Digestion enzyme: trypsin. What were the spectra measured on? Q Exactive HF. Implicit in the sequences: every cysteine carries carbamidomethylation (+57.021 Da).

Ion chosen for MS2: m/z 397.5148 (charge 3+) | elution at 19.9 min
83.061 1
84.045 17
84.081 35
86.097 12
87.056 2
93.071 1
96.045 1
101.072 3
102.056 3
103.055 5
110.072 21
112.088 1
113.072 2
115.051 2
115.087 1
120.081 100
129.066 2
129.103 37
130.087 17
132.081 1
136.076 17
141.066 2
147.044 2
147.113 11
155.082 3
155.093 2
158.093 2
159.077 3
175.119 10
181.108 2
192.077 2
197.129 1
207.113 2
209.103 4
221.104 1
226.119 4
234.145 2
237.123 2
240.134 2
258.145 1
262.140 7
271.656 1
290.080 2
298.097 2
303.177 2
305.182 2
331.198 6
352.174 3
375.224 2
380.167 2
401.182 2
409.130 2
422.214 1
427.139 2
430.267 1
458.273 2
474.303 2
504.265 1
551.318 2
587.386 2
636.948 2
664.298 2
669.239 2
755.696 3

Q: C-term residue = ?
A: That is lysine (K).

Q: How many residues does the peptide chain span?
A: Residues: 10.

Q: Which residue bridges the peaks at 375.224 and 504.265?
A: They sit 129.041 apart, and that matches glutamate (E) (residue mass 129.043).

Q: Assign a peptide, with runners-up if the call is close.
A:
* FGGQHCEIDK (99%)

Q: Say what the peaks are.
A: 84.045 is imm. E-H2O | 84.081 is imm. K-NH3 | 86.097 is imm. L/I | 87.056 is int GG-CO | 101.072 is imm. Q | 102.056 is imm. E | 110.072 is imm. H | 115.051 is int GG | 120.081 is imm. F | 129.103 is y1-H2O+ | 130.087 is y1-NH3+ | 147.113 is y1+ | 262.140 is y2+ | 290.080 is int CE | 298.097 is int HC | 375.224 is y3+ | 380.167 is int GGQH | 401.182 is y6++ | 409.130 is int HCE-H2O | 427.139 is int HCE | 504.265 is y4+ | 664.298 is y5+

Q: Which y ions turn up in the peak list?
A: y1, y2, y3, y4, y5 and y6.

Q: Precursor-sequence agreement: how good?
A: By calculation the m/z is 397.5135, which means an error of +3.3 ppm.